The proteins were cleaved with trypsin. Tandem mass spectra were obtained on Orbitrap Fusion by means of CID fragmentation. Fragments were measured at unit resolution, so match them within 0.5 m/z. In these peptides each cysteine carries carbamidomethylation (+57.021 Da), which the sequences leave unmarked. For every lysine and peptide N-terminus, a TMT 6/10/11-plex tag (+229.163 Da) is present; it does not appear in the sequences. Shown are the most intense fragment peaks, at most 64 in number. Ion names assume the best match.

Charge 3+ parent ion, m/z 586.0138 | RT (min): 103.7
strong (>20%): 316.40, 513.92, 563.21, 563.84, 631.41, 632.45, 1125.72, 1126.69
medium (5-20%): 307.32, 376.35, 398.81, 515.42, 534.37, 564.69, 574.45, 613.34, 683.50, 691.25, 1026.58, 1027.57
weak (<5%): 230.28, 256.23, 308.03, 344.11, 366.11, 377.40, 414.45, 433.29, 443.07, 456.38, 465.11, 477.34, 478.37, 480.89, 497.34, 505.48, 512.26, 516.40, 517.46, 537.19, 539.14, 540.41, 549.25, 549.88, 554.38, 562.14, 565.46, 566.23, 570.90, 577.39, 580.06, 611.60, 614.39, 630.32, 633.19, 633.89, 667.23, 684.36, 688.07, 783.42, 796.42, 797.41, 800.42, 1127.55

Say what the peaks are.
376.35 [y1], 477.34 [y2], 534.37 [y3], 631.41 [y4], 316.40 [y4++], 515.42 [b3], 683.50 [b5], 796.42 [b6], 398.81 [b6++], 1026.58 [b8], 513.92 [b8++], 1125.72 [b9], 563.21 [b9++], 691.25 [b12++], 554.38 [b9-H2O++], 377.40 [y1 M+1], 478.37 [y2 M+1], 632.45 [y4 M+1], 684.36 [b5 M+1], 1027.57 [b8 M+1], 1126.69 [b9 M+1]

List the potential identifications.
LATPAIDDVPGTK (99%)